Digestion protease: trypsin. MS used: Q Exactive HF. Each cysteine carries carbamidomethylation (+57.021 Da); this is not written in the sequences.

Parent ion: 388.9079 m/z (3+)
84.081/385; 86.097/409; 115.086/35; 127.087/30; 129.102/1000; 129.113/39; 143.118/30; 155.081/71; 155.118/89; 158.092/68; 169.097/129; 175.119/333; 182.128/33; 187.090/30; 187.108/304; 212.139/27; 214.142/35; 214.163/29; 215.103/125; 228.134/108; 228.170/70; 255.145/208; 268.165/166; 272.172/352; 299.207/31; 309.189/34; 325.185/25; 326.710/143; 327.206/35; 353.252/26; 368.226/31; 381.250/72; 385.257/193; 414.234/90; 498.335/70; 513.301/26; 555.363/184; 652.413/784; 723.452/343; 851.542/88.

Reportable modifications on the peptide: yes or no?
Nope.

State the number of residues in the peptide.
Peptide length = 11 residues.

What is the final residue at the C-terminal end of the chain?
That is arginine (R).

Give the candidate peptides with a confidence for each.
{"VDVKAPGILPR": "99%"}

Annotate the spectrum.
y1 175.119
y2 272.172
y3 385.257
y4 498.335
y5 555.363
y6 652.413
y6++ 326.710
y7 723.452
y8 851.542
b2 215.103
b5 513.301
y1-NH3 158.092
y2-NH3 255.145
y3-NH3 368.226
b7-H2O++ 325.185
a2 187.108
int PG-CO 127.087
int PG 155.081
int AP 169.097
int VK 228.170
int PGI 268.165
int VKA 299.207
int PGIL 381.250
int DVKA 414.234
imm(K-NH3) 84.081
imm(L/I) 86.097
imm(R) 129.113

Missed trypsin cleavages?
Missed cleavage count: 1; located after K4.

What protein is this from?
ATP synthase subunit alpha (atpA, A0A1I7NTI0, Hyphomicrobium facile), residues 129 to 139 (other genes whose proteins hold it: 1).